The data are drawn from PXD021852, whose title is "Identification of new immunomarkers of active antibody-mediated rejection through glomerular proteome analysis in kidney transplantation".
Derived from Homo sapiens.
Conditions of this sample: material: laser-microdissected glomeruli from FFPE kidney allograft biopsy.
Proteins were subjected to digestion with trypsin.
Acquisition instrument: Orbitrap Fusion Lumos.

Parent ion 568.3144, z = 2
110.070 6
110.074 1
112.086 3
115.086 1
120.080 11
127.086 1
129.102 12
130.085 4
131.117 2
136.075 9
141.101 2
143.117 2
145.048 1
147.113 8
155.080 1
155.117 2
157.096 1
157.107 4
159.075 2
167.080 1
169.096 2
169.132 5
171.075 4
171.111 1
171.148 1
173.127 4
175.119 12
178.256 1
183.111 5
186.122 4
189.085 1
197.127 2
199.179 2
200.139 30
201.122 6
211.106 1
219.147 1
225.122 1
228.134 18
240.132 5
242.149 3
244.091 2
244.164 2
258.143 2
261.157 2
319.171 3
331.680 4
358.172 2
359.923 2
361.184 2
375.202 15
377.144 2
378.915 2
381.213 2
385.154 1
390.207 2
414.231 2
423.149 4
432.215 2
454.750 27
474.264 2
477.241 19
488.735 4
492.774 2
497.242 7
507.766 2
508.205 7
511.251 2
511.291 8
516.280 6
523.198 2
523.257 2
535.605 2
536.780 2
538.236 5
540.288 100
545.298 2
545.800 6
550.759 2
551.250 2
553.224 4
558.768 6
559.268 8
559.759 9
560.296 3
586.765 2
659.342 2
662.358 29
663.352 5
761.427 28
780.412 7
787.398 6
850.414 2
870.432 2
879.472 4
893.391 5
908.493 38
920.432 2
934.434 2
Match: NLFVK(+57.02)SAGSR
Probability: 90%
Modifications: carbamidomethylation on K5
Formula: C49H82N16O15
Precursor error: -0.3 ppm
Intensity explained: 43%
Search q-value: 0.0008
From protein: Collagen alpha-3(VI) chain (COL6A3, P12111)
Taxon: Homo sapiens
Stretches of unproven order: G8-S9
What each peak is:
- y(8), 908.493
- a(2), 200.139
- y(6), 662.358
- y(7), 761.427
- y(8)++, 454.750
- y(5), 477.241
- b(2), 228.134
- b(3), 375.202
- y(1), 175.119
- immonium F, 120.080
- y(9)++, 511.291
- y(1)-H2O, 157.107
- y(6)++, 331.680
- y(3), 319.171
- immonium R-NH3, 112.086
- b(4), 474.264
- int. LF, 261.157
- int. SA, 159.075
- y(4), 390.207
- y(7)++, 381.213
- b(3)-NH3, 358.172
- b(2)-NH3, 211.106